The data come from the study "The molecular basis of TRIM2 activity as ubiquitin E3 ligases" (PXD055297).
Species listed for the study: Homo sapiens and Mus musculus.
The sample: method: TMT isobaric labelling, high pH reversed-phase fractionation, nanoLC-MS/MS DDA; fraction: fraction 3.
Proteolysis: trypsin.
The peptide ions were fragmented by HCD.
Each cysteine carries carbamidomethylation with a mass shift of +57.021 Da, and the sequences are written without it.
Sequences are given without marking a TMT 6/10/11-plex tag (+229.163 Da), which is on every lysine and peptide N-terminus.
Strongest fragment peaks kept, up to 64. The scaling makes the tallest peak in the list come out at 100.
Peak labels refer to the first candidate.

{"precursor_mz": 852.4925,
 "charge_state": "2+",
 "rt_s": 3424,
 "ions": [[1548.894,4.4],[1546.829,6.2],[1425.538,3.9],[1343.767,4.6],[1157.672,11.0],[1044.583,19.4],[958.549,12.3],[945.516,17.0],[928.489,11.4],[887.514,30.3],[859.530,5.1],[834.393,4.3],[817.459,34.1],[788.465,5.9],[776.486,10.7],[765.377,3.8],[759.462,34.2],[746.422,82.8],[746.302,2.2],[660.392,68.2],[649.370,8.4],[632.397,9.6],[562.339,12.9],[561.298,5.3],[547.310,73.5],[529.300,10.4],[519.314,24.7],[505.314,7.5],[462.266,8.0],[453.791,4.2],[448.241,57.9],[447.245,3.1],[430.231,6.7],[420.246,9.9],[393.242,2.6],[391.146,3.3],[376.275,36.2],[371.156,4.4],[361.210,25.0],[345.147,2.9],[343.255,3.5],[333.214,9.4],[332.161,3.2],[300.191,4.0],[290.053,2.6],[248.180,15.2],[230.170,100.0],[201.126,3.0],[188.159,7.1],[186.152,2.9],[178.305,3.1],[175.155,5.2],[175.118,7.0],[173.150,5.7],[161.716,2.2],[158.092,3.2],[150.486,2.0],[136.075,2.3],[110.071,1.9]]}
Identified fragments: {"376.275": "y1", "505.314": "y2", "562.339": "y3", "649.370": "y4", "746.422": "y5", "817.459": "y6", "945.516": "y7", "1044.583": "y8", "1157.672": "y9", "1343.767": "y11", "361.210": "b1", "448.241": "b2", "547.310": "b3", "660.392": "b4", "759.462": "b5", "887.514": "b6", "958.549": "b7", "928.489": "y7-NH3", "430.231": "b2-H2O", "529.300": "b3-H2O", "333.214": "a1", "420.246": "a2", "519.314": "a3", "632.397": "a4", "859.530": "a6", "300.191": "int(SVI)", "371.156": "int(PSGE)", "230.170": "tag ion"}
Matches:
  MSVIVQAPSGEK [99%]
Elemental formula: C69[13C]8H132N16[15N]2O22S | Error: +0.7 ppm | Matched intensity: 84% | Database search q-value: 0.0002 | Measured neutral mass: 1702.970 Da